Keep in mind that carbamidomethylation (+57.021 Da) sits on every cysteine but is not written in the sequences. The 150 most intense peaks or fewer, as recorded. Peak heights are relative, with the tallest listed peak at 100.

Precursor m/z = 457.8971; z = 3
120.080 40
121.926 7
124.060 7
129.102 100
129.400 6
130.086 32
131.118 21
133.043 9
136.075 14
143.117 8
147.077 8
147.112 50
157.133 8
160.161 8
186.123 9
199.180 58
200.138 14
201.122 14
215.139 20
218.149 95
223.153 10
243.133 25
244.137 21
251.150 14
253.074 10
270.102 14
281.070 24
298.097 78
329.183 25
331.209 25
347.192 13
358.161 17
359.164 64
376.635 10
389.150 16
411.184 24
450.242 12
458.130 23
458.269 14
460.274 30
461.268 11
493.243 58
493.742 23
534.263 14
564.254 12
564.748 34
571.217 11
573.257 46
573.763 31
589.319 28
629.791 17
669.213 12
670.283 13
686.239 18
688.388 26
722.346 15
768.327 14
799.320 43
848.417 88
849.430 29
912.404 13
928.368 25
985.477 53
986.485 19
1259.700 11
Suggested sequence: ILCHCVELEAK (99%)
Mods: only the fixed ones; Elemental formula: C58H98N16O18S2; Precursor mass error: +0.6 ppm; Observed mass: 1370.669 Da; Order not shown by the fragments: none
Ions assigned:
129.10 → y1-H2O
130.09 → y1-NH3
133.04 → immonium C(cam)
147.11 → y1
199.18 → a2
200.14 → y2-H2O
201.12 → y2-NH3
215.14 → int(EL-CO)
218.15 → y2
243.13 → int(EL)
270.10 → int(CH-CO)
298.10 → int(CH)
329.18 → y3-H2O
347.19 → y3
389.15 → int(CVE)
458.13 → int(CHC)
460.27 → y4
493.24 → y8++
493.74 → y8++ M+1
564.25 → y9-H2O++
564.75 → y9-NH3++
573.26 → y9++
573.76 → y9++ M+1
589.32 → y5
688.39 → y6
848.42 → y7
912.40 → b7
985.48 → y8
986.49 → y8 M+1

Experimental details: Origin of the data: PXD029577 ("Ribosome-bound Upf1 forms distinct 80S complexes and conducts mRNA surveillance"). organism=Saccharomyces cerevisiae. The study asks when and how the nonsense-mediated mRNA decay factors Upf1, Upf2 and Upf3 associate with ribosomes in yeast. FLAG-tagged wild-type and mutant Upf proteins were immunopurified with their bound ribosomes, and the input and immunopurified ribosome fractions were analysed by mass spectrometry. Biological triplicates of each strain were measured in technical triplicate. RNase I-digested lysates; anti-FLAG immunopurification of ribosomes; sucrose cushion pelleting; short SDS-PAGE, in-gel trypsin digestion; nanoLC C18 reversed-phase, 60 min gradient; data-dependent HCD MS/MS on Orbitrap Fusion Lumos or Q Exactive. The sample was digested using trypsin.